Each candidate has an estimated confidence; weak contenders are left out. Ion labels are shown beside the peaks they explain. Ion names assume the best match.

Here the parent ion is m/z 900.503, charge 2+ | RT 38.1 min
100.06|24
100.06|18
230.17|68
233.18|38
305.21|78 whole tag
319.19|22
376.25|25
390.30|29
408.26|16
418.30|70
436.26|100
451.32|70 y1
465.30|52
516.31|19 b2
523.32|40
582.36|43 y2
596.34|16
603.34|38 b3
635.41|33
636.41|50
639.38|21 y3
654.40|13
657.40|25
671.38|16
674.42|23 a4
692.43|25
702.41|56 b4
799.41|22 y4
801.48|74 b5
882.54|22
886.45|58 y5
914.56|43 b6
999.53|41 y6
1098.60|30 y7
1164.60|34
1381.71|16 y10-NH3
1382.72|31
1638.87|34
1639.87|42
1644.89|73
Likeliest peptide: (tmtpro)-PNSVVISC(cam)GMK(tmtpro) - secure
Modified residues: a TMTpro tag on the N-terminus, carbamidomethylation on C8 and a TMTpro tag on K11
Matched intensity: 41%
Protein match: Developmentally-regulated GTP-binding protein 2 (DRG2, P55039)
Residues: 263-273
Measured neutral mass: 1798.991 Da

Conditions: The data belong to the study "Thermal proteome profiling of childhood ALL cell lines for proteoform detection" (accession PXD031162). The sample analysed here came from Homo sapiens. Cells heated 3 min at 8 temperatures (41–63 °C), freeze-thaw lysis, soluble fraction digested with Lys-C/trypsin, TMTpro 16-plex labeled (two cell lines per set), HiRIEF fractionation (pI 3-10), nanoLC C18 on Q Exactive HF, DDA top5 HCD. Conditions of this sample: material: cells; health: childhood B cell precursor acute lymphoblastic leukemia; extract: soluble protein after heat treatment; fraction: 57. Protein cleavage by trypsin. Peptides were fragmented with HCD and the spectra were recorded on Q Exactive HF.